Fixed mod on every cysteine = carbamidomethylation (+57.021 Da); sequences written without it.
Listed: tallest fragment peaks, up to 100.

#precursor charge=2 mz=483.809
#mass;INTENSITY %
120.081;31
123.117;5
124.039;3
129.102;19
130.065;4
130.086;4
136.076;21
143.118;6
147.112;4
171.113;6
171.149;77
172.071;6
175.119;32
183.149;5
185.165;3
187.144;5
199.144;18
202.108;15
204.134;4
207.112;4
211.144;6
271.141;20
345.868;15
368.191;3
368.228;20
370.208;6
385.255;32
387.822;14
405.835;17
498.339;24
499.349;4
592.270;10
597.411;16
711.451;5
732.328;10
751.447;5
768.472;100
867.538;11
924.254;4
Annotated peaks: y1 +R 175.119; y3 +PL 385.255; y4 +L 498.339; y5 +V 597.411; y6 +N 711.451; y7 +G 768.472; y8 +V 867.538; b2 +VV 199.144; b4 +GN 370.208; y3-17 368.228; y7-17 751.447; a2 171.149; GN internal 172.071; LP-28 internal 183.149; LP internal 211.144; VGN internal 271.141
Peptide call: VVGNVLPLR (0.99)
Modified residues: none | Molecular formula: C44H79N13O11 | Theoretical neutral mass: 965.6022 Da | Cleavages seen: 7 of 8 | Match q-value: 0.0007 | Measured neutral mass: 965.603 Da | Cleavage: one end was not made by the enzyme

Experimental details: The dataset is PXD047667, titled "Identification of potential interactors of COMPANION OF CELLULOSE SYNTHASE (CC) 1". Taxon: Arabidopsis thaliana. Experimental condition: material: seedlings; time: 10 days growth; medium: liquid half-strength Murashige and Skoog with 1% sucrose; extract: microsomal fraction, anti-GFP immunoprecipitation. Enzymatic digestion was performed using trypsin. Note that the data were acquired on Q Exactive HF with HCD fragmentation.